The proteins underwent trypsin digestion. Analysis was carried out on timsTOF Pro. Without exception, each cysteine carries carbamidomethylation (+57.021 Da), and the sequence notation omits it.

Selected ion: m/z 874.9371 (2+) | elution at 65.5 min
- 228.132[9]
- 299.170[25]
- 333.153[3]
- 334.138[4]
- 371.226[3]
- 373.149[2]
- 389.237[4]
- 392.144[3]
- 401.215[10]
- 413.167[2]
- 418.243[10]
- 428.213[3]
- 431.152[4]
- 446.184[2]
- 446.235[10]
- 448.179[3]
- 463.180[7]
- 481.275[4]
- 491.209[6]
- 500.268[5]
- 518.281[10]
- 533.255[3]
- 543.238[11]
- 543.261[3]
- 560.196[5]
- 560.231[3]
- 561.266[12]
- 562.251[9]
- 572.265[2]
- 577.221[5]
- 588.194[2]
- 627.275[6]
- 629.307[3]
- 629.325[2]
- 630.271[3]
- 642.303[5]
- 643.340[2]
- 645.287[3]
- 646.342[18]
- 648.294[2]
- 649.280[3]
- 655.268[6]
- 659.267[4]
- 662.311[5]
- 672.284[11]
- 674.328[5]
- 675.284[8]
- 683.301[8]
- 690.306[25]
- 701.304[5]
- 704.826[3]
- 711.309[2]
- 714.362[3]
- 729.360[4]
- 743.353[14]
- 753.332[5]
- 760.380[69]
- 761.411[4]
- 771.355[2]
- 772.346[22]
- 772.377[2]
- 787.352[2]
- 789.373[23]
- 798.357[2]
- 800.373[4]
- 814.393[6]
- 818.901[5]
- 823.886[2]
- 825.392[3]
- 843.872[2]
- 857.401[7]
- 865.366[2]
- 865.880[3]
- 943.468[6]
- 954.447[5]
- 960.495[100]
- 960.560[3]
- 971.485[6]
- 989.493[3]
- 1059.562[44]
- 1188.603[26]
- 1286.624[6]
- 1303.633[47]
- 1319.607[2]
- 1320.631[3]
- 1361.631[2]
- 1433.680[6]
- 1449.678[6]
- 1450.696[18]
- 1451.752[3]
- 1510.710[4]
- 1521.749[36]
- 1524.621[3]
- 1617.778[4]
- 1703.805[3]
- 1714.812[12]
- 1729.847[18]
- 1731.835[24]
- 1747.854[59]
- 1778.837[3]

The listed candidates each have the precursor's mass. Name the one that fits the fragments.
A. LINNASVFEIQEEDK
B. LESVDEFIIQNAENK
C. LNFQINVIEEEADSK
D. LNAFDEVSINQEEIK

Candidate D, LNAFDEVSINQEEIK.

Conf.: 99%
Matched peaks: 228.132 is b2+, 299.170 is b3+, 333.153 is NAF internal, 334.138 is AFD internal, 371.226 is y3-H2O+, 389.237 is y3+, 392.144 is FDE internal, 418.243 is a4+, 446.235 is b4+, 448.179 is NAFD internal, 463.180 is AFDE internal, 491.209 is FDEV internal, 500.268 is y4-H2O+, 518.281 is y4+, 561.266 is b5+, 629.307 is y5-NH3+, 646.342 is y5+, 662.311 is a6+, 690.306 is b6+, 743.353 is y6-NH3+, 760.380 is y6+, 771.355 is b7-H2O+, 772.346 is b7-NH3+, 789.373 is b7+, 943.468 is y8-NH3+, 960.495 is y8+, 971.485 is b9-H2O+, 989.493 is b9+, 1059.562 is y9+, 1188.603 is y10+, 1303.633 is y11+, 1433.680 is y12-NH3+, 1450.696 is y12+, 1521.749 is y13+, 1617.778 is y14-H2O+